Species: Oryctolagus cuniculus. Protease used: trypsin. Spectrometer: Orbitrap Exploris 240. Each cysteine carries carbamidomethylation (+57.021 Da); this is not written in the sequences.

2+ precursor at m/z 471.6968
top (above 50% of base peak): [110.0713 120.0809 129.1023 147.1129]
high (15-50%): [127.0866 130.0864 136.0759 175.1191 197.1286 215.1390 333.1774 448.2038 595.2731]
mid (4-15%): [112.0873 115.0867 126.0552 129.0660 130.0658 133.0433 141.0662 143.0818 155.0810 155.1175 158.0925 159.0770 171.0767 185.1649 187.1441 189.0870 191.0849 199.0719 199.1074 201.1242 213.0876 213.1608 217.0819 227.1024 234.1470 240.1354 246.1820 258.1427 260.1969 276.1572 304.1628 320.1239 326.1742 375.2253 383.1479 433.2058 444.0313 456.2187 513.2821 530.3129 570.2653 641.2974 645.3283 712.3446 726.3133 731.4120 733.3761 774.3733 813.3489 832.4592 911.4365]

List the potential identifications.
ESMFN(deam)GEK
Confidence in the match: 99%

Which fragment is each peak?
y_1 = 147.1129, y_2 = 276.1572, y_3 = 333.1774, y_4 = 448.2038, y_5 = 595.2731, y_6 = 726.3133, y_7 = 813.3489, b_2 = 217.0819, y_1-H2O = 129.1023, y_1-NH3 = 130.0864, y_2-H2O = 258.1427, b_2-H2O = 199.0719, a_2 = 189.0870, a_3 = 320.1239, imm(F) = 120.0809